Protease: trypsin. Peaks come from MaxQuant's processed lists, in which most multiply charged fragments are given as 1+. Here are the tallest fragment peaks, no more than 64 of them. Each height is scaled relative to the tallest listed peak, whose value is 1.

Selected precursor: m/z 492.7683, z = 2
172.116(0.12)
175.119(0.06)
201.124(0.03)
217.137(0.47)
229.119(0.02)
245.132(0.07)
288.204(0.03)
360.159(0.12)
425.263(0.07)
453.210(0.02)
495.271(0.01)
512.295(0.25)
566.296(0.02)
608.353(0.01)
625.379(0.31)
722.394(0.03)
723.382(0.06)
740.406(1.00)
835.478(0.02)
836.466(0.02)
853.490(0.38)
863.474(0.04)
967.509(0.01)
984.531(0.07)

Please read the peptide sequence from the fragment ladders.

The precursor, m/z 492.7683 with charge state 2+, has neutral mass 983.522 Da.

y-ion series, C-terminus onward, starting at 19.018 (water plus a proton):
y1 175.119: +156.101 = R
y2 288.204: +113.085 = L/I
y3 425.263: +137.059 = H
y4 512.295: +87.032 = S
y5 625.379: +113.084 = L/I
y6 740.406: +115.027 = D
y7 853.490: +113.084 = L/I
Remainder from the last y ion to MH+: 131.04 = M

Beginning at a proton (1.007), read the b ions from the N-terminus:
b2 245.132: +244.125 = perhaps F + P, or L/I + M (order unknown)
b3 360.159: +115.027 = D

The peptide in the match is MLDLSHIR, at 983.522 Da by calculation. The ladders do not distinguish L from I.

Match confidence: confident, 99%
Matched peaks: y1 = 175.119; y2 = 288.204; y3 = 425.263; y4 = 512.295; y5 = 625.379; y6 = 740.406; y7 = 853.490; b2 = 245.132; b3 = 360.159; y4-NH3 = 495.271; y5-NH3 = 608.353; y6-H2O = 722.394; y6-NH3 = 723.382; y7-H2O = 835.478; y7-NH3 = 836.466; a2 = 217.137; precursor = 984.531; int LS = 201.124; int LD = 229.119; int DLSH = 453.210